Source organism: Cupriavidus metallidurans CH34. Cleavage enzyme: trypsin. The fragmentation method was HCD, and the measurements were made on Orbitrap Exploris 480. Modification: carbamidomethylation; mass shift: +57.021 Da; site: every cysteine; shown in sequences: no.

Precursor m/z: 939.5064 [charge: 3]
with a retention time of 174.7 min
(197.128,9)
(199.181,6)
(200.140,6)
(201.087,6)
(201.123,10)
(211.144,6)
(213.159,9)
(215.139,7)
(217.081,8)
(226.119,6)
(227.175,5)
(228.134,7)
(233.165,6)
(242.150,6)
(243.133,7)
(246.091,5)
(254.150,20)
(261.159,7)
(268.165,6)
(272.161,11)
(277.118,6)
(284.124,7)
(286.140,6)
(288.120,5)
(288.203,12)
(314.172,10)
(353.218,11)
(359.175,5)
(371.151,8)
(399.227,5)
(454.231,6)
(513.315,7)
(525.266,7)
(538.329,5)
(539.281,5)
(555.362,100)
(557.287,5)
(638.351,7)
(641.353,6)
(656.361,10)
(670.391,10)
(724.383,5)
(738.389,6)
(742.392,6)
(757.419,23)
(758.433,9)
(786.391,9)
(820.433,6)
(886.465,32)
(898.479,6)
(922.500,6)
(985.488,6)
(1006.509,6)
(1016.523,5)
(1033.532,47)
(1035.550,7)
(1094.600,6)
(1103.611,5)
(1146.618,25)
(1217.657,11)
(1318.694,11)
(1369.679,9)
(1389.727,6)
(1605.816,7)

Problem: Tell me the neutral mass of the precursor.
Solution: 2815.497 Da; that is (m/z − 1.00728) times 3.

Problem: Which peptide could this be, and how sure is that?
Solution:
#1 ALSVADVLELTVSEATALFESDPAVLR | very high

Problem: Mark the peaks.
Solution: 197.128 = internal LT-H2O, 201.087 = internal EA, 201.123 = internal LS, 213.159 = internal VL, 215.139 = internal LT, 217.081 = internal SE, 233.165 = internal LF-CO, 243.133 = internal LE, 254.150 = b(3)-H2O, 261.159 = internal LF, 268.165 = internal PAV, 272.161 = b(3), 277.118 = internal FE, 284.124 = internal DPA, 286.140 = internal VAD, 288.120 = internal SEA, 288.203 = y(2), 353.218 = b(4)-H2O, 399.227 = internal ADVL, 538.329 = y(5)-NH3, 539.281 = b(6)-H2O, 555.362 = y(5), 557.287 = b(6), 638.351 = b(7)-H2O, 656.361 = b(7), 670.391 = y(6), 757.419 = y(7), 886.465 = y(8), 898.479 = b(9), 1033.532 = y(9), 1094.600 = b(11)-H2O, 1146.618 = y(10), 1217.657 = y(11), 1318.694 = y(12), 1389.727 = y(13), 1605.816 = y(15)

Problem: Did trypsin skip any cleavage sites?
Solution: Count: 0.

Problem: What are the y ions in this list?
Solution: y2, y5, y6, y7, y8, y9, y10, y11, y12, y13 and y15.

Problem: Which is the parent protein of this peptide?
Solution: UvrABC system protein A (uvrA2, Q1LEL2), residues 822 to 848.

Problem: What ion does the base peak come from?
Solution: m/z 555.362: y(5), the last 5 residues (PAVLR), charge 1+.